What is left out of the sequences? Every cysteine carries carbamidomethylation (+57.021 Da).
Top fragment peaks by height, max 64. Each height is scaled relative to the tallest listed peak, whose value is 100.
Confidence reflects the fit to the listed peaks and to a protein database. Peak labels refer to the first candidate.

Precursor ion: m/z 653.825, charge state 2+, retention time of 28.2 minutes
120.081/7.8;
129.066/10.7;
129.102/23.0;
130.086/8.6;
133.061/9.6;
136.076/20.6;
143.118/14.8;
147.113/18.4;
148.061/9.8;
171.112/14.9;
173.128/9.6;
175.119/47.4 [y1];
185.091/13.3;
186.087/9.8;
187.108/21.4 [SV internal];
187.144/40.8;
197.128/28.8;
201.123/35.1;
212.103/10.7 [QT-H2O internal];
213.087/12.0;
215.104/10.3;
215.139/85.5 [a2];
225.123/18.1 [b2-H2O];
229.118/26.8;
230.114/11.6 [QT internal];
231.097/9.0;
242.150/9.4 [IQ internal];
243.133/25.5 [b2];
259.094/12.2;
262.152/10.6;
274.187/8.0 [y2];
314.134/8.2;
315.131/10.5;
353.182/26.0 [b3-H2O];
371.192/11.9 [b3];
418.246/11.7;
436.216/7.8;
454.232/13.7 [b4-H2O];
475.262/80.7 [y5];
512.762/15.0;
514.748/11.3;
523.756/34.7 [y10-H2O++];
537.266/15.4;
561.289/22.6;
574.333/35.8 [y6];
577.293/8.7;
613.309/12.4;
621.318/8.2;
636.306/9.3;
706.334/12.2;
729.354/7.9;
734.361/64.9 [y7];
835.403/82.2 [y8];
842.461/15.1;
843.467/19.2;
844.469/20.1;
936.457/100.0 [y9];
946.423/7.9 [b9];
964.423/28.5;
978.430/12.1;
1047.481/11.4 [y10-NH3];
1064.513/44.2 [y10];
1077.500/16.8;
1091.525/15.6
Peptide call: EIQTTCVGGSVR, 0.99
Mods: only the fixed ones; Matched intensity: 54%; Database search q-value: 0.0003; Precursor neutral mass: 1305.635 Da; Residues the ladder does not order: E1-I2
Probably mixed in: EVIEEESVESR (2+), giving 229.118: b2 | 262.152: y2 | 577.293: y5 | 706.334: y6 | 964.423: y8 | 1077.500: y9

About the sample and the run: Proteolysis was carried out with trypsin. MS/MS fragmentation: HCD.